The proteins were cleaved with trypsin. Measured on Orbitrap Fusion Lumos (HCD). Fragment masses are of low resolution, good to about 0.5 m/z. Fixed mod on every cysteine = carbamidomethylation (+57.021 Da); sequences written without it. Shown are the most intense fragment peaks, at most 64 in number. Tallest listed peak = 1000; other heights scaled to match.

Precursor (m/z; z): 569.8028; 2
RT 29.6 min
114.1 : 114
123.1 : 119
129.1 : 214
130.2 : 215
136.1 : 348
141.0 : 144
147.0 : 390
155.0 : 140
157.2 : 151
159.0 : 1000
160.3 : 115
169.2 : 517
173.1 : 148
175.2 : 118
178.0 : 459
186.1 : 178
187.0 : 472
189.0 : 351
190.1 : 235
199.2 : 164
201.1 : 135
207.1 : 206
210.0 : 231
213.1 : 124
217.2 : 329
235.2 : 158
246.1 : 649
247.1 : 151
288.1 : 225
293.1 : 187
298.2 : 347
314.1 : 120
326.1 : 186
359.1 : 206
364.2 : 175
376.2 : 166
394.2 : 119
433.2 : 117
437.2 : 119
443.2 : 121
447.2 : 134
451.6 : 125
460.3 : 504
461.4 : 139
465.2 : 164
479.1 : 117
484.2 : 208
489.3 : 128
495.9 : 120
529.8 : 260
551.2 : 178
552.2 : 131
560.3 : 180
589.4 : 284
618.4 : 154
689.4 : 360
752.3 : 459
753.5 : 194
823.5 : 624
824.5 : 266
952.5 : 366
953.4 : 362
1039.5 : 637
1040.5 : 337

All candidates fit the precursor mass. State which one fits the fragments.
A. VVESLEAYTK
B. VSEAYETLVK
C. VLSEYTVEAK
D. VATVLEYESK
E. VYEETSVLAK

The answer is B. Matches among the b and y ions: 3 for A, 11 for B, 3 for C, 3 for D and 3 for E.

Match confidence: almost certain
Peak assignments:
129.1	y1-H2O+
136.1	immonium Y
147.0	y1+
159.0	a2+
187.0	b2+
246.1	y2+
288.1	a3+
359.1	a4+ or y3+
443.2	y4-NH3+
460.3	y4+
461.4	y4+ iso1
589.4	y5+
752.3	y6+
753.5	y6+ iso1
823.5	y7+
824.5	y7+ iso1
952.5	y8+
1039.5	y9+
1040.5	y9+ iso1